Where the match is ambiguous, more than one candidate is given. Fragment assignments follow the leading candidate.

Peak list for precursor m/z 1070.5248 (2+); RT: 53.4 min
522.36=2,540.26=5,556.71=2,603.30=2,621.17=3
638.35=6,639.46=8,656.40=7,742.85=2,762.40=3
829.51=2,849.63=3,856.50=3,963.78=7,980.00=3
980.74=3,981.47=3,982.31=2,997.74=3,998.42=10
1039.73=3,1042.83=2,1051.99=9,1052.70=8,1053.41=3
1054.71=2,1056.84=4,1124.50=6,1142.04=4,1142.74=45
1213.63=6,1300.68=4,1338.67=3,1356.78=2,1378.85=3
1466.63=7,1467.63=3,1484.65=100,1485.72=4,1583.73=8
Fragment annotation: 540.26 (b6-NH3), 638.35 (b7-H2O), 639.46 (b7-NH3), 656.40 (b7), 762.40 (y7), 849.63 (y8), 856.50 (y18^2), 981.47 (b11-NH3), 982.31 (b11-NH3 13C), 998.42 (b11), 1124.50 (y11-H2O), 1142.74 (y11), 1213.63 (y12), 1300.68 (y13), 1378.85 (b15), 1466.63 (y15-H2O), 1484.65 (y15), 1485.72 (y15 13C), 1583.73 (y16)
First choice: NVSQGAVPSSAPPVSGGNYSHK
Probability correct: 90%
Modified residues: none; Formula: C91H142N28O32; Precursor mass error: +0.3 ppm; Cleavages seen: 8 of 21; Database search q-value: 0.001; Protein's organism: Saccharomyces cerevisiae; Measured neutral mass: 2139.035 Da; Residues the ladder does not order: N1-Q4, G5-A6, P8-S9, P12-V14, G16-K22

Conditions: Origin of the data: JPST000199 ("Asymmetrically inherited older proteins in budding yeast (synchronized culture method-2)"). Sample: Saccharomyces cerevisiae. The study seeks yeast proteins whose older copies are preferentially retained by mother cells at division, which may contribute to replicative aging. Virgin G1 cells were grown through one synchronized cycle while newly synthesized proteins were labelled with stable-isotope amino acids; mother and daughter cells were then separated and their proteomes analysed in three datasets, each fractionated. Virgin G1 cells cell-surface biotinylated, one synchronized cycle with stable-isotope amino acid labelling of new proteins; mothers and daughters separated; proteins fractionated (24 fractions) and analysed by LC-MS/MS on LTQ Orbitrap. Recorded for this sample: run type: fraction series; material: daughter cells; time: one synchronized cell cycle from virgin G1 cells; fraction: 21. Protease for the digest: trypsin. Data were collected on LTQ Orbitrap. Fragments were measured at unit resolution, so match them within 0.5 m/z.